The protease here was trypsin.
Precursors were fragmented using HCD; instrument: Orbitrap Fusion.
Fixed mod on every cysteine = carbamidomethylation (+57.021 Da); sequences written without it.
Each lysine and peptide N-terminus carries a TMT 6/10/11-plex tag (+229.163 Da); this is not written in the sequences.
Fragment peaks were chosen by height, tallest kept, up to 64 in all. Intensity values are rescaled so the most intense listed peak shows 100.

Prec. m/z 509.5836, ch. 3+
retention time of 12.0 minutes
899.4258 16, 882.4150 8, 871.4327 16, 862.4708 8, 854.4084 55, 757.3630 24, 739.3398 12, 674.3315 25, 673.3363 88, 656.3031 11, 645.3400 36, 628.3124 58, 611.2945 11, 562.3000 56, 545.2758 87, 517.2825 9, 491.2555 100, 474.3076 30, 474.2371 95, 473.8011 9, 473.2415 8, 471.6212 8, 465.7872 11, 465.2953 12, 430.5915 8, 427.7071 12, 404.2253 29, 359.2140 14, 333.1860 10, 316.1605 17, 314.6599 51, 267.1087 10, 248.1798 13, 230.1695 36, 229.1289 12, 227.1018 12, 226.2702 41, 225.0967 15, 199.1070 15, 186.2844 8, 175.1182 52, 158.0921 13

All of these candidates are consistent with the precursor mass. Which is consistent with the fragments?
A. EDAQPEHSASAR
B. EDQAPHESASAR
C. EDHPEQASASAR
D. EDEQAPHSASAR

The answer is A, EDAQPEHSASAR. Matched b and y ions by option: 14 for A, 10 for B, 8 for C and 9 for D.

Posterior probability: 99%
Peak assignments: 158.0921: y1-NH3 | 175.1182: y1 | 199.1070: internal PE-CO | 225.0967: internal HS | 227.1018: internal PE | 229.1289: y2-NH3 | 230.1695: tag ion | 267.1087: internal EH | 314.6599: y6²⁺ | 316.1605: y3-NH3 | 333.1860: y3 | 359.2140: b1 | 404.2253: y4 | 427.7071: y8²⁺ | 473.2415: y5-H2O | 474.2371: b2 | 491.2555: y5 | 517.2825: a3 | 545.2758: b3 | 611.2945: y6-NH3 | 628.3124: y6 | 645.3400: a4 | 656.3031: b4-NH3 | 673.3363: b4 | 739.3398: y7-H2O | 757.3630: y7 | 854.4084: y8 | 871.4327: a6 | 899.4258: b6